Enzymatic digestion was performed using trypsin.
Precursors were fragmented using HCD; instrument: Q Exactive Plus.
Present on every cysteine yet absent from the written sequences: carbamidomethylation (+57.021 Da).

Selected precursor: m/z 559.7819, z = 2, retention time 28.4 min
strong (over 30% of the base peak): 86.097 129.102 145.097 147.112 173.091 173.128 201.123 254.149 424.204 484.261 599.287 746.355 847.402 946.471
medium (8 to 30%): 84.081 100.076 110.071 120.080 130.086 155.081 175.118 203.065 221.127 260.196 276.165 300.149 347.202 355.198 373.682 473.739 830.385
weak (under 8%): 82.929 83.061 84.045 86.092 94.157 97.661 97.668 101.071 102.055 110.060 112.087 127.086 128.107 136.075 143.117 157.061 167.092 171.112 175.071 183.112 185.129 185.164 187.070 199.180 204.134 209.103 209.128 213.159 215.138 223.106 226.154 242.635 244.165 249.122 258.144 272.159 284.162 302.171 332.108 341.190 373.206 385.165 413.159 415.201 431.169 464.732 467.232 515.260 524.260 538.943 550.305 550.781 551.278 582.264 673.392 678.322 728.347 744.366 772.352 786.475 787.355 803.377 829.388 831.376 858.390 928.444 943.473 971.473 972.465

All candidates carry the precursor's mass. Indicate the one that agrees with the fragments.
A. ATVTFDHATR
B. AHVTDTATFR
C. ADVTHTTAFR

A - ATVTFDHATR.

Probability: 99%
Annotation: 110.071 is imm H, 112.087 is imm R-NH3, 120.080 is imm F, 145.097 is a2, 155.081 is b2-H2O, 173.091 is b2, 173.128 is internal-TV-CO, 175.118 is y1, 183.112 is internal-TV-H2O, 201.123 is internal-TV, 209.103 is internal-HA, 221.127 is internal-TF-CO, 244.165 is a3, 249.122 is internal-TF, 254.149 is b3-H2O, 272.159 is b3, 276.165 is y2, 284.162 is internal-TVT-H2O, 300.149 is y5²⁺, 302.171 is internal-TVT, 347.202 is y3, 355.198 is b4-H2O, 373.206 is b4, 373.682 is y6²⁺, 415.201 is y7-H2O²⁺, 424.204 is y7²⁺, 464.732 is y8-H2O²⁺, 467.232 is y4-NH3, 473.739 is y8²⁺, 484.261 is y4, 515.260 is y9-H2O²⁺, 524.260 is y9²⁺, 550.781 is prec-H2O²⁺, 551.278 is prec-H2O²⁺ iso1, 582.264 is y5-NH3, 599.287 is y5, 728.347 is y6-H2O, 744.366 is a7, 746.355 is y6, 772.352 is b7, 829.388 is y7-H2O, 847.402 is y7, 946.471 is y8